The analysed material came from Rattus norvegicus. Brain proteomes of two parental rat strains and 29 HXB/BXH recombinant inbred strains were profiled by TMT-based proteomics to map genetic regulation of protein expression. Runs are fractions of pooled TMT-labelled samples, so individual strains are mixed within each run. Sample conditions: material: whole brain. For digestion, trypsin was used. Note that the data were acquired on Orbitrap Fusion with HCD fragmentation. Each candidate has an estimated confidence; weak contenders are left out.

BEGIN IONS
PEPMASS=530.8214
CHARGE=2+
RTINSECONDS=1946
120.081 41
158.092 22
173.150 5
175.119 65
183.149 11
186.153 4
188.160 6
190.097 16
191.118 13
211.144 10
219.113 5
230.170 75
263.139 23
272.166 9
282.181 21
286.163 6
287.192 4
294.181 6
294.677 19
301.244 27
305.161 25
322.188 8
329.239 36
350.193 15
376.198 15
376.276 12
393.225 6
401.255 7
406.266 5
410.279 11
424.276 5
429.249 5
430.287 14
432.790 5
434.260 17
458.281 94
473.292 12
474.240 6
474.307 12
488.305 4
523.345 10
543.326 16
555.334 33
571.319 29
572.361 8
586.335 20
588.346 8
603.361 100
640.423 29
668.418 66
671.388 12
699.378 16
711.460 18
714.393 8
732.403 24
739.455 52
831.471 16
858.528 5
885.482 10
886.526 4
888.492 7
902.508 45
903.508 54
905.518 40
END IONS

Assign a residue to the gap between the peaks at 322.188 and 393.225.
For a gap of 71.037, the match is alanine (A), with residue mass 71.037.

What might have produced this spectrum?
[+229.1629]-VEPLAFR - 99%

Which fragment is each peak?
175.119 y1, 322.188 y2, 393.225 y3, 603.361 y5, 732.403 y6, 329.239 b1, 458.281 b2, 555.334 b3, 668.418 b4, 739.455 b5, 886.526 b6, 158.092 y1-NH3, 305.161 y2-NH3, 376.198 y3-NH3, 586.335 y5-NH3, 714.393 y6-H2O, 301.244 a1, 430.287 a2, 640.423 a4, 711.460 a5, 858.528 a6, 183.149 int(PL-CO), 191.118 int(AF-CO), 211.144 int(PL), 219.113 int(AF), 282.181 int(PLA), 429.249 int(PLAF), 120.081 immonium F, 230.170 whole tag